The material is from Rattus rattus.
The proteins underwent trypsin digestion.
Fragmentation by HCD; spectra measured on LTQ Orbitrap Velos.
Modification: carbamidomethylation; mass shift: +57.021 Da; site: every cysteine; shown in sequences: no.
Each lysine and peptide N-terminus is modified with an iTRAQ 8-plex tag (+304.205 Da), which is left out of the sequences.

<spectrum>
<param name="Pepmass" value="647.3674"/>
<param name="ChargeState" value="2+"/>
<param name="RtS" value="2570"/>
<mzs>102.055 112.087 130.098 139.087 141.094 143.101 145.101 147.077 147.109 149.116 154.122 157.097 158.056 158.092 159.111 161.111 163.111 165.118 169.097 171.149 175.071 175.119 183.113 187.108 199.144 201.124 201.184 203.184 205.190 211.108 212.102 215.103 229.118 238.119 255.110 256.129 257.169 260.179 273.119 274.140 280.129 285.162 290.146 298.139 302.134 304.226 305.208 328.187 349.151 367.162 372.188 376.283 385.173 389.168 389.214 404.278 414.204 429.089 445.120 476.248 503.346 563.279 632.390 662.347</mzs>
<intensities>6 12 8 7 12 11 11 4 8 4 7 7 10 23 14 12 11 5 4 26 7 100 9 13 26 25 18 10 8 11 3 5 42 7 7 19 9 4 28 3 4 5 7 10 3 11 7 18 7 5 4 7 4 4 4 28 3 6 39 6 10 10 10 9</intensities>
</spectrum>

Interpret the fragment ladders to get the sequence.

The precursor at m/z 647.3674 with charge 2+ has a neutral mass of 1292.720 Da.

y fragments, read from the C-terminus, starting with one water and one proton (19.018):
y1 175.119: +156.101 = R
y2 290.146: +115.027 = D
y3 389.214: +99.068 = V
y4 476.248: +87.034 = S
y5 563.279: +87.031 = S
y6 662.347: +99.068 = V
Interval from the last y ion to the full peptide (MH+): 631.38 = a gap, not read here

The b series is read from the N-terminus and starts from a proton (1.007):
b1 404.278: +403.271 = V with the terminal +304.21
b2 503.346: +99.068 = V
b3 632.390: +129.044 = E

The peptide matched here is VVEVSSVDR; its mass is calculated as 1292.724 Da.

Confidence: 99%
Matched peaks:
- imm. E, 102.055
- imm. R-NH3, 112.087
- y1-NH3, 158.092
- y1, 175.119
- internal VSS-H2O, 256.129
- y2-NH3, 273.119
- internal VSS, 274.140
- y2, 290.146
- internal SVD, 302.134
- tag ion, 305.208
- internal VEV, 328.187
- y3-NH3, 372.188
- a1, 376.283
- internal SSVD, 389.168
- y3, 389.214
- b1, 404.278
- y4, 476.248
- b2, 503.346
- y5, 563.279
- b3, 632.390
- y6, 662.347